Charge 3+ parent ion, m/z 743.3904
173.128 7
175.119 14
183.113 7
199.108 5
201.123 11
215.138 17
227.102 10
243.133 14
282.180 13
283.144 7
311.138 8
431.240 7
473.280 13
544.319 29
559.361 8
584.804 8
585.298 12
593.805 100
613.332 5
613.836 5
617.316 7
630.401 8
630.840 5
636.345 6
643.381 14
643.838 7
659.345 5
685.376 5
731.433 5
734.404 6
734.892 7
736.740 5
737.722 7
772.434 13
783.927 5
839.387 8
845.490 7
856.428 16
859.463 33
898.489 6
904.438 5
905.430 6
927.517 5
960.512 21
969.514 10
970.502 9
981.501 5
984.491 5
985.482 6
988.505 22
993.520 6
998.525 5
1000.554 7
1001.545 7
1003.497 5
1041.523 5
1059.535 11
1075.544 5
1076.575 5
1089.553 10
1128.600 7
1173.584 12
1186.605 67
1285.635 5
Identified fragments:
m/z 859.463: y8
m/z 544.319: y5
m/z 988.505: y9
m/z 215.138: a2
m/z 856.428: y16-NH3²⁺
m/z 175.119: y1
m/z 243.133: b2
m/z 643.381: y6
m/z 473.280: y4
m/z 772.434: y7
m/z 1173.584: y11
m/z 1059.535: y10
m/z 970.502: b18²⁺
m/z 737.722: prec-NH3³⁺
m/z 993.520: y18²⁺
m/z 905.430: b17-NH3²⁺
m/z 927.517: b8
m/z 1041.523: y10-H2O
Rank 1: LEEKDKALQNAESEVAALNR 99%
Molecular formula: C93H158N28O35; Intensity explained: 34%; Cleavages seen: 12 of 19; Neutral mass: 2227.149 Da; Order not shown by the fragments: L1-E2, E3-L8, A17-L18

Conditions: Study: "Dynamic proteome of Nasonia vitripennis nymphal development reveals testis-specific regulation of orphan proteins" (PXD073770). Sample from Nasonia vitripennis. Cleavage enzyme: trypsin. The instrument was Q Exactive HF.